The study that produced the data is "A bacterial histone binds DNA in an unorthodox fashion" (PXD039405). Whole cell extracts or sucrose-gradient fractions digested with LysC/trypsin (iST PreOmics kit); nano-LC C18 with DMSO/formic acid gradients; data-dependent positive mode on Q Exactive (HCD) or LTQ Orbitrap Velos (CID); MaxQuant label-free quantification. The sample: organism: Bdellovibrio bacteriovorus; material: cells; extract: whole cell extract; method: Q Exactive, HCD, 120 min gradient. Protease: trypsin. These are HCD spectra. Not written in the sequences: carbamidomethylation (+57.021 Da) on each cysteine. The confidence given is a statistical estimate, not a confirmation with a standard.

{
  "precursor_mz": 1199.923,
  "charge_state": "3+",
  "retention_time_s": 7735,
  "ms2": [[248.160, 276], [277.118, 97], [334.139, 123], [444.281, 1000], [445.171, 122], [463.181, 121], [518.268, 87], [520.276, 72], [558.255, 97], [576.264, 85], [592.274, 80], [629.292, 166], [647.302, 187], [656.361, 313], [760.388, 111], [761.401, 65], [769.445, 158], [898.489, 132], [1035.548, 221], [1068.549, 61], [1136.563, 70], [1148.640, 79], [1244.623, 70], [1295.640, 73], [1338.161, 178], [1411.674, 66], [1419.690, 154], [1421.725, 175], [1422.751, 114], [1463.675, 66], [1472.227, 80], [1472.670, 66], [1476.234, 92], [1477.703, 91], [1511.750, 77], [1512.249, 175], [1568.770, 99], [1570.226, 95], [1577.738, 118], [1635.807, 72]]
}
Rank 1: EGFELALYSTSQHGDGSLANVSWLHELPDPVTK
Confidence: confident, 99%
Alternative assignments: none close
Calculated monoisotopic mass: 3596.7423 Da
Bonds covered: 16 of 32
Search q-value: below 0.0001
Protein match: Molybdopterin oxidoreductase (B9G79_10835, A0A1Z3N9A3)
Location: 615-647
Neutral mass: 3596.747 Da
Order not fixed by the main ion series: E1-F3, S9-Q12, G14-V21, S22-W23, P28-D29, P30-V31, T32-K33
Marked peaks:
248.160 → y2
277.118 → internal FE
334.139 → b3
444.281 → y4
445.171 → b4-18
463.181 → b4
558.255 → b5-18
576.264 → b5
629.292 → b6-18
647.302 → b6
656.361 → y6
760.388 → b7
769.445 → y7
898.489 → y8
1035.548 → y9
1136.563 → y21^2
1148.640 → y10
1338.161 → y25^2
1419.690 → y26^2
1421.725 → y12
1463.675 → b13
1476.234 → y27^2
1511.750 → y28^2
1512.249 → y28^2 isotope
1577.738 → b29^2